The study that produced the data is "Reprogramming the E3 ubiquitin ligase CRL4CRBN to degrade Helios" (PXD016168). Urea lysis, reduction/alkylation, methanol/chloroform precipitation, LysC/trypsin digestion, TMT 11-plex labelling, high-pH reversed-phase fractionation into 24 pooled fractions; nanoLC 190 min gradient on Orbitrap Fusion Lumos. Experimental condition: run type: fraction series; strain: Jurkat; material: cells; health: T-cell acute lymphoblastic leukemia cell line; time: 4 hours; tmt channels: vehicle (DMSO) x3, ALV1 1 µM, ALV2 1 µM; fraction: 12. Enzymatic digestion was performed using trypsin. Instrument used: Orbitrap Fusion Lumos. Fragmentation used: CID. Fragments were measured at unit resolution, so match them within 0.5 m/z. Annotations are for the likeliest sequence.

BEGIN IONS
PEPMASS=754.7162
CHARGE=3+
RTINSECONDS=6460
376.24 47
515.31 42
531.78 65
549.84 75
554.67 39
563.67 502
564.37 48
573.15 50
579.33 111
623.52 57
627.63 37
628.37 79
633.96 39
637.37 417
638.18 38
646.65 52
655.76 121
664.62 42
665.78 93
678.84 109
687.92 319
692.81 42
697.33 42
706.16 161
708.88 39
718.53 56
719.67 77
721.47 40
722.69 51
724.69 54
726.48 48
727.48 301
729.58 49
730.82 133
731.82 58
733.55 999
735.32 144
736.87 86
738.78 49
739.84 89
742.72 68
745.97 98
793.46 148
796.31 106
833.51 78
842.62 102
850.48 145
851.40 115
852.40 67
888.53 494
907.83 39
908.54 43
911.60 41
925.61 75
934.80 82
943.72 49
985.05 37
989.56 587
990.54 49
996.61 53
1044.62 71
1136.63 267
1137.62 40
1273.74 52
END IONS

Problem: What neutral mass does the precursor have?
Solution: By the relation M = (m/z − 1.00728) × 3, M is 2261.127 Da.

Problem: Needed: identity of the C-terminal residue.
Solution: Arginine (R).

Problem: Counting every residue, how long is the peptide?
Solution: Its length is 18 residues.

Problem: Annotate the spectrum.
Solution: 888.53 y8 | 1136.63 y10 +FT | 735.32 y13²⁺ +PVH | 842.62 y15²⁺ +LT | 943.72 y17²⁺ +SD | 579.33 b3 +(+229.16)-M(+15.99)SD | 793.46 b5 +LT | 563.67 b8²⁺ +PVH | 687.92 b10²⁺ +FT | 736.87 b11²⁺ +P | 850.48 b13²⁺ +LD | 1044.62 b17²⁺ | 727.48 b11-H2O²⁺ | 637.37 y11²⁺ or b9²⁺ | 989.56 y9 or b7 | 1137.62 y10+i

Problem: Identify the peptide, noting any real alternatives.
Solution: (+229.16)-M(+15.99)SDLTPVHFTPLDSSVDR
Conf.: firm, 99%
Competing matches: none in contention

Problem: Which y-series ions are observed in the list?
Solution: y8, y10, y13, y15 and y17.

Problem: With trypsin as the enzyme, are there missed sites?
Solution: No.